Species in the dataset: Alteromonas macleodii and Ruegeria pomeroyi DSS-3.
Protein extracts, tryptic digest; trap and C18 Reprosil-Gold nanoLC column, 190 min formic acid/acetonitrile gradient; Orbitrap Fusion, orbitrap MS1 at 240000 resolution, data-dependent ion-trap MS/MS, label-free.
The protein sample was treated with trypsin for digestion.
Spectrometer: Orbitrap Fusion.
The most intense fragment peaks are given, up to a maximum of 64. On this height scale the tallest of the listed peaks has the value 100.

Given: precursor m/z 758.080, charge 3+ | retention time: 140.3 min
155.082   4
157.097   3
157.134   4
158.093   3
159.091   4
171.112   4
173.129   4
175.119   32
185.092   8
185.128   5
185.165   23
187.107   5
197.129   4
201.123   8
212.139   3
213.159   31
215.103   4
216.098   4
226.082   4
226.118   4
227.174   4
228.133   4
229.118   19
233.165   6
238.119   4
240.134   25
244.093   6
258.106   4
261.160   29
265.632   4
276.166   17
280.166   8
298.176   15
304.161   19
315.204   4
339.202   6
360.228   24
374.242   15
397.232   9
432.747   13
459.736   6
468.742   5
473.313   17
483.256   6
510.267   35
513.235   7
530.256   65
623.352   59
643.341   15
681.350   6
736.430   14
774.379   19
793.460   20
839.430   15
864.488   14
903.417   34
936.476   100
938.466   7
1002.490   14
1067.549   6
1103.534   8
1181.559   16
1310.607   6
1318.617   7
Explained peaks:
175.119 y1
304.161 y2
530.256 y4
265.632 y4++
643.341 y5
774.379 y6
903.417 y7
1002.490 y8
1103.534 y9
1318.617 y11
213.159 b2
360.228 b3
473.313 b4
158.093 y1-NH3
513.235 y4-NH3
185.165 a2
280.166 LPS-H2O internal
298.176 LPS internal
374.242 LFL internal
483.256 PSLAN internal
Sequence: VLFLLPSLANTTVEMIPEER
Confidence: firm
Mods: none
Molecular formula: C103H170N24O31S
Monoisotopic mass: 2271.2185 Da
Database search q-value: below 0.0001
Observed mass: 2271.218 Da
Stretches of unproven order: V1-L2, L5-A9, N10-T11, P17-E18